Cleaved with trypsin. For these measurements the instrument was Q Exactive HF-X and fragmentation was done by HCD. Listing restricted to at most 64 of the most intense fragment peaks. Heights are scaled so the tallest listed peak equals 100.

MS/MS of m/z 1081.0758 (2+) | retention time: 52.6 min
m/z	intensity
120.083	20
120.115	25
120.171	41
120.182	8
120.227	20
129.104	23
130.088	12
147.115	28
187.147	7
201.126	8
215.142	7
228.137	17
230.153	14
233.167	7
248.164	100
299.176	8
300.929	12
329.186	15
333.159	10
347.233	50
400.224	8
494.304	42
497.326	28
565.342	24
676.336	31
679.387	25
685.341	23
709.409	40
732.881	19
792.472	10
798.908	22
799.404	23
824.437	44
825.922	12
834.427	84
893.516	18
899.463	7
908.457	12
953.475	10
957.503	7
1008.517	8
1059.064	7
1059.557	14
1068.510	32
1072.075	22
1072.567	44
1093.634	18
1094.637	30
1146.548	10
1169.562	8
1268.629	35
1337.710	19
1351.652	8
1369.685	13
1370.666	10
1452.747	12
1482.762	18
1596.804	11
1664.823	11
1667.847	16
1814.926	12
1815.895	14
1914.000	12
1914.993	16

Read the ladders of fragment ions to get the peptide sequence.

In neutral form, the 2+ precursor at m/z 1081.0758 has a mass of 2160.137 Da.

y series from the C-terminal end, starting value H2O + H+ (19.018):
y1 147.115: +128.097 = K
y2 248.164: +101.049 = T
y3 347.233: +99.069 = V
y4 494.304: +147.071 = F
y5 565.342: +71.038 = A
y6 679.387: +114.045 = N
y7 792.472: +113.085 = L/I
y8 893.516: +101.044 = T
y10 1093.634: +200.118 = tentatively L/I + S, or T + V, order unknown
y12 1337.710: +244.076 = tentatively D + E, or M(+15.99) + P, order unknown
y13 1452.747: +115.037 = D
y15 1664.823: +212.076 = tentatively D + P, order unknown
Interval from the last y ion to the full peptide (MH+): 496.32 = a stretch that the mass alone does not identify

b series from the N-terminal end, starting value H+ (1.007):
b2 228.137: +227.130 = tentatively A + R, or L/I + N, or Q + V, order unknown
b4 497.326: +269.189 = tentatively L/I + R, order unknown
b6 709.409: +212.083 = tentatively D + P, order unknown
b7 824.437: +115.028 = D
b8 953.475: +129.038 = E
b9 1068.510: +115.035 = D
b10 1169.562: +101.052 = T
b11 1268.629: +99.067 = V
b12 1369.685: +101.056 = T
b13 1482.762: +113.077 = L/I
b14 1596.804: +114.042 = N
b15 1667.847: +71.043 = A
b16 1814.926: +147.079 = F
b17 1914.000: +99.074 = V
How far from the last b ion to MH+ minus water? 229.13 = tentatively K + T, order unknown

Partial sequence: {227.130}{269.189}{212.083}DEDTVTLNAFVTK. L = Leu or Ile.

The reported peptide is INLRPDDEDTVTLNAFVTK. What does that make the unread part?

The gap of 227.130 is IN, calculated 227.127.
The gap of 269.189 is LR, calculated 269.185.
The gap of 212.083 is PD, calculated 212.080.
The whole peptide comes to 2160.106 Da, against 2160.137 measured.

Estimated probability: 99%
Fragment assignments: y1 at 147.115; y2 at 248.164; y3 at 347.233; y4 at 494.304; y5 at 565.342; y6 at 679.387; y7 at 792.472; y8 at 893.516; y10 at 1093.634; y12 at 1337.710; y13 at 1452.747; y15 at 1664.823; b2 at 228.137; b4 at 497.326; b6 at 709.409; b7 at 824.437; b8 at 953.475; b9 at 1068.510; b10 at 1169.562; b11 at 1268.629; b12 at 1369.685; b12++ at 685.341; b13 at 1482.762; b14 at 1596.804; b14++ at 798.908; b15 at 1667.847; b15++ at 834.427; b16 at 1814.926; b17 at 1914.000; b17++ at 957.503; y1-H2O at 129.104; y1-NH3 at 130.088; y2-H2O at 230.153; b12-H2O++ at 676.336; b13-H2O++ at 732.881; prec-H2O++ at 1072.075; prec-NH3++ at 1072.567; internal TL-CO at 187.147; internal TV at 201.126; internal TL at 215.142; internal LNA at 299.176; internal TLN at 329.186; internal NAF at 333.159; internal TLNA at 400.224; immonium F at 120.083; b14++ isotope at 799.404; b17 isotope at 1914.993